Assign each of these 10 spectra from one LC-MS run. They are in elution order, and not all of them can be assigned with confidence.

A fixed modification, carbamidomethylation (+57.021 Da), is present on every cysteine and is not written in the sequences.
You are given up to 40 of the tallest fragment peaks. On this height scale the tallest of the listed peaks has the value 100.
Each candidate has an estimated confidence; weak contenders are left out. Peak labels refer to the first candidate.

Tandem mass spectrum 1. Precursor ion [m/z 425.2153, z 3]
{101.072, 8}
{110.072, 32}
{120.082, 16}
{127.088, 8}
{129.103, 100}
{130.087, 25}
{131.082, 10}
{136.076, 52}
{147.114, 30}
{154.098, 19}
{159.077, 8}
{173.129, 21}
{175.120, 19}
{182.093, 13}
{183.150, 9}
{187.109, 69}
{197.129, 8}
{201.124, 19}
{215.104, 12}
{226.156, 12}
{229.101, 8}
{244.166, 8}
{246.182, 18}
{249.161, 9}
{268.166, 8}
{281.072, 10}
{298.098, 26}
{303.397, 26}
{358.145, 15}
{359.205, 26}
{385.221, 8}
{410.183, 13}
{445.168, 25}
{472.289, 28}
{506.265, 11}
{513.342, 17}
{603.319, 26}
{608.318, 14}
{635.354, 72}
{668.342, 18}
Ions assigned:
- y1, 147.114
- y2, 246.182
- y4, 506.265
- y5, 603.319
- b2, 298.098
- b3, 445.168
- y1-18, 129.103
- y1-17, 130.087
- int(PME), 358.145
- imm H, 110.072
- imm F, 120.082
Possible peptides:
  CHFPKPMEVK via the M+1 peak [99%]

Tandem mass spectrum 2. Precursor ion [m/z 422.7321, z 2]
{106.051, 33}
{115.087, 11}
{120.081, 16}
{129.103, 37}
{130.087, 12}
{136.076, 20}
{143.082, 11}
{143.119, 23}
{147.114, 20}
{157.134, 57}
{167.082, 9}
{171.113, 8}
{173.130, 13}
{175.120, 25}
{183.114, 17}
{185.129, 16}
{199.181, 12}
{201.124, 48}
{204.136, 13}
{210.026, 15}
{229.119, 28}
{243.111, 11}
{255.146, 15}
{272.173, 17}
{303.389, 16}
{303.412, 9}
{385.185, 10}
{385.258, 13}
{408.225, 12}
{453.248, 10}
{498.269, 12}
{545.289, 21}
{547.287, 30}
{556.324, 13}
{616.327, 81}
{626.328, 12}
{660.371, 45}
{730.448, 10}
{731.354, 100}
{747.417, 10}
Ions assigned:
- y1, 106.051
- b2, 143.082
- b5, 385.185
- b6, 498.269
- b8, 626.328
- y2-18, 201.124
- a2, 115.087
Possible peptides:
  AAGGQIAGIS [99%]

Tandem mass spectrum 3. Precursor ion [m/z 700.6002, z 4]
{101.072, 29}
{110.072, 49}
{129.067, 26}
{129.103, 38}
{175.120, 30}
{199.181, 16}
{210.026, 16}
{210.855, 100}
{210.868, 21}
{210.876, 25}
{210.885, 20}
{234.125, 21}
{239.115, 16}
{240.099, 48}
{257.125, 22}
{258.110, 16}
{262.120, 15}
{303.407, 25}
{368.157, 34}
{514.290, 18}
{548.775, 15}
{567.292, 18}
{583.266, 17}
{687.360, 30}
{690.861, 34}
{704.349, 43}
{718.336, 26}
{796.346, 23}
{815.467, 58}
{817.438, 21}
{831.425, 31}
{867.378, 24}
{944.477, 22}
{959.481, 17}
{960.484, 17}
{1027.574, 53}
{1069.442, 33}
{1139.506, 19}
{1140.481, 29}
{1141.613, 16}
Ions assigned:
- y1, 175.120
- y6, 718.336
- y7, 831.425
- y8, 959.481
- y9^2, 548.775
- b2, 257.125
- b2-18, 239.115
- b2-17, 240.099
- b3-17, 368.157
- a1, 101.072
- imm H, 110.072
- y8 isotope, 960.484
Possible peptides:
  QQQAQVQQQQHEQLHQIDEEVAR via the M+1 peak [85%]
  another sequence or form [15%]

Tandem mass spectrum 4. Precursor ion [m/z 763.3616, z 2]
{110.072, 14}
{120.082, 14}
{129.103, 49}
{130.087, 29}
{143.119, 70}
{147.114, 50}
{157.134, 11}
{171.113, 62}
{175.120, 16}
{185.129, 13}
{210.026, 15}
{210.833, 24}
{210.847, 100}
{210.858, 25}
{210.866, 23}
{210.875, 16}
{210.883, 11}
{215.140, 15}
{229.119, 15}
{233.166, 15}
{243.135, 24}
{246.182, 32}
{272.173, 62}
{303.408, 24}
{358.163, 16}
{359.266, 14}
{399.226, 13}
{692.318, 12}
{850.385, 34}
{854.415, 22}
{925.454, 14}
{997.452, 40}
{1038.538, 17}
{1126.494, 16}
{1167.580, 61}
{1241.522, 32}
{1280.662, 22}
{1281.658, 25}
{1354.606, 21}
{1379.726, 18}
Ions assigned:
- y1, 147.114
- y7, 850.385
- y8, 997.452
- y9, 1126.494
- y10, 1241.522
- y11, 1354.606
- b2, 171.113
- b4, 399.226
- y1-18, 129.103
- y1-17, 130.087
- a2, 143.119
- int(LDE), 358.163
- imm F, 120.082
Possible peptides:
  AVLDEFSDDEEKK via the M+1 peak [99%]

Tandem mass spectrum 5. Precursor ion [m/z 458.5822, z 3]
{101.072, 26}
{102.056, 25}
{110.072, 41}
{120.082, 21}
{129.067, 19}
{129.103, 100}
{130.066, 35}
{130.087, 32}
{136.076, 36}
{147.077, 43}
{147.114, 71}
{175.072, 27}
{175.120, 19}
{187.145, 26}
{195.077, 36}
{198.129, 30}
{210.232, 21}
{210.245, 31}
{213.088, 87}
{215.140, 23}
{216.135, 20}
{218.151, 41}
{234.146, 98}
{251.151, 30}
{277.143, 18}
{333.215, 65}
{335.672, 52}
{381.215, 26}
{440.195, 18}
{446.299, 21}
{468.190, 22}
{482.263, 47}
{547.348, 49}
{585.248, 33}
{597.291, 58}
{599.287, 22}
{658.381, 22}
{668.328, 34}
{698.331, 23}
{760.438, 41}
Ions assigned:
- y1, 147.114
- y2, 234.146
- y3, 333.215
- y4, 446.299
- y5, 547.348
- b2, 175.072
- b5, 585.248
- b6, 698.331
- y1-18, 129.103
- y1-17, 130.087
- y2-18, 216.135
- y4-17^2, 215.140
- y6-17, 658.381
- a2, 147.077
- imm Q, 101.072
- imm H, 110.072
Possible peptides:
  SSLHCIQTIVSK via the M+1 peak [99%]

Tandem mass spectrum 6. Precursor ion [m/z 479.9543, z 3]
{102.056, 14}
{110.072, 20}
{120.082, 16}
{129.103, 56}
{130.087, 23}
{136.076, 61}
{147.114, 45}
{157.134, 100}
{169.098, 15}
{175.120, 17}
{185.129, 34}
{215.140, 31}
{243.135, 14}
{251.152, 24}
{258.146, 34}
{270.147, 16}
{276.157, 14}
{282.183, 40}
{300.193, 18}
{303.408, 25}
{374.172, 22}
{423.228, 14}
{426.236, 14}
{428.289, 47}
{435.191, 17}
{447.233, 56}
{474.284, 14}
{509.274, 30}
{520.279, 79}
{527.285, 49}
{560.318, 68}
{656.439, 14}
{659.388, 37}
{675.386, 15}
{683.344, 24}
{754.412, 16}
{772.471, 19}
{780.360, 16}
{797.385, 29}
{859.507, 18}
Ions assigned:
- y1, 147.114
- y4, 428.289
- b2, 185.129
- y1-18, 129.103
- y1-17, 130.087
- y12-17^2, 675.386
- a2, 157.134
- parent-17^3, 474.284
- int(PAI), 282.183
- imm E, 102.056
Possible peptides:
  ALELNNNLKPAIK [70%]
  another sequence or form [30%]

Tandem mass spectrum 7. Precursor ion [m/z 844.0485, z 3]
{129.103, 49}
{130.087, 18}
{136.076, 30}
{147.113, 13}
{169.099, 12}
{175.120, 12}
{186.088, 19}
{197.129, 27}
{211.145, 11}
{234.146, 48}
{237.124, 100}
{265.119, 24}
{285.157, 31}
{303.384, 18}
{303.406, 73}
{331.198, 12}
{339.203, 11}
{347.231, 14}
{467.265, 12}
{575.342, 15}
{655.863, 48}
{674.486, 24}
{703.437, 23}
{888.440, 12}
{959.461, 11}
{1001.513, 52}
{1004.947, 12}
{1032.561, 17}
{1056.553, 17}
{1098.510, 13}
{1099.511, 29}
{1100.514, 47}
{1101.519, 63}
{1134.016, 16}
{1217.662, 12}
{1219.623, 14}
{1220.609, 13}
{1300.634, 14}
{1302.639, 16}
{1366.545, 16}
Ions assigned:
- y1, 147.113
- y2, 234.146
- y3, 347.231
- y5, 575.342
- y6, 703.437
- y9, 1032.561
- b2, 265.119
- b13, 1366.545
- y1-18, 129.103
- y1-17, 130.087
- a2, 237.124
- imm Y, 136.076
Possible peptides:
  TYSGLSHSSSDDEMDDVKDIISK via the M+1 peak [90%]

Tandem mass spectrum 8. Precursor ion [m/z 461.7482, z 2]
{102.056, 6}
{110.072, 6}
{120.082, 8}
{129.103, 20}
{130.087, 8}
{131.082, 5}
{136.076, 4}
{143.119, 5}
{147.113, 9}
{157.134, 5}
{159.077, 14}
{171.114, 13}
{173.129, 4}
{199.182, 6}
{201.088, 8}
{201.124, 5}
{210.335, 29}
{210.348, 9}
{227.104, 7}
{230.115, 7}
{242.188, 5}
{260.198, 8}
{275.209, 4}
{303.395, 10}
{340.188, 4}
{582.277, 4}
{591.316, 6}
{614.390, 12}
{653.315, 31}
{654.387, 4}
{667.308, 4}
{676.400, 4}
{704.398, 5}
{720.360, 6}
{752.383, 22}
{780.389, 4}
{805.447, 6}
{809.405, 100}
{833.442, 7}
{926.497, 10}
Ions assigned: no ion series assigned
Possible peptides: no peptide assigned

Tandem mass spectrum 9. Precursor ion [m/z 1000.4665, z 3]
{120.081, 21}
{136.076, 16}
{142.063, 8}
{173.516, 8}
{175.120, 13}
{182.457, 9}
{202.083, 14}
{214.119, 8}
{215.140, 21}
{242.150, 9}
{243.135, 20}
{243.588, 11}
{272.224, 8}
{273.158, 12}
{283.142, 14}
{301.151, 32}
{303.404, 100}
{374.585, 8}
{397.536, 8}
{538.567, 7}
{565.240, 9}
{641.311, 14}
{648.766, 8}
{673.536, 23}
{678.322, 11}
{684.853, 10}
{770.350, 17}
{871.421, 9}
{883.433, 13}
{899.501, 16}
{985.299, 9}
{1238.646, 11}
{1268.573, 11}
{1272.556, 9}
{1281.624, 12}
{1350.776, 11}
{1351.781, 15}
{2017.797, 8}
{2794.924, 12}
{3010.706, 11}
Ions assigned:
- y1, 175.120
- y5, 641.311
- y11, 1281.624
- b2, 202.083
- b3, 301.151
- b3-18, 283.142
- a3, 273.158
- imm F, 120.081
- imm Y, 136.076
Possible peptides:
  NSVYSSTFETSTFHQAVQNEVMFTSR via the M+2 peak [55%]
  another sequence or form [45%]

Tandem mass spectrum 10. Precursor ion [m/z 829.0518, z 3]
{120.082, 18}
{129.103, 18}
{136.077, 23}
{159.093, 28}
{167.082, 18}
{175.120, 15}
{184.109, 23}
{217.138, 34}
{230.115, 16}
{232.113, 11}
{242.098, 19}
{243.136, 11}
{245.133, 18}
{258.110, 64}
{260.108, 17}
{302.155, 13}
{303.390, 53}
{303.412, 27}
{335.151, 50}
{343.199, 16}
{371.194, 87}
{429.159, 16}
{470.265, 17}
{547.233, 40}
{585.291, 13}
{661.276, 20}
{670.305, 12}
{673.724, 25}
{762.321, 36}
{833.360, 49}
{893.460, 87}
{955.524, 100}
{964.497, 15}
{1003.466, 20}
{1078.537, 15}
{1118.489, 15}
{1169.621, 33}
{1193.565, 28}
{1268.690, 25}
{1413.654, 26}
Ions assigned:
- y1, 175.120
- y2, 335.151
- y4, 547.233
- y5, 661.276
- y6, 762.321
- y7, 833.360
- y9, 1003.466
- y10, 1118.489
- b2, 260.108
- b2-18, 242.098
- b3-17, 429.159
- b5-18, 670.305
- a2, 232.113
- int(GLAT), 343.199
- imm F, 120.082
- imm W, 159.093
Possible peptides:
  QMWLEIKECFDGLATNPDCR via the M+2 peak [90%]

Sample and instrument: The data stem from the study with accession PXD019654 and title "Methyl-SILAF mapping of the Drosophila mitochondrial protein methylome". The specimen is from Drosophila melanogaster. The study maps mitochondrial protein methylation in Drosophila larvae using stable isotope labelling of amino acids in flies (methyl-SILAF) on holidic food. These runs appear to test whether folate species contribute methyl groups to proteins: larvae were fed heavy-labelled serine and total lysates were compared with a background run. Digestion of the proteins employed trypsin. How were the ions fragmented? By HCD.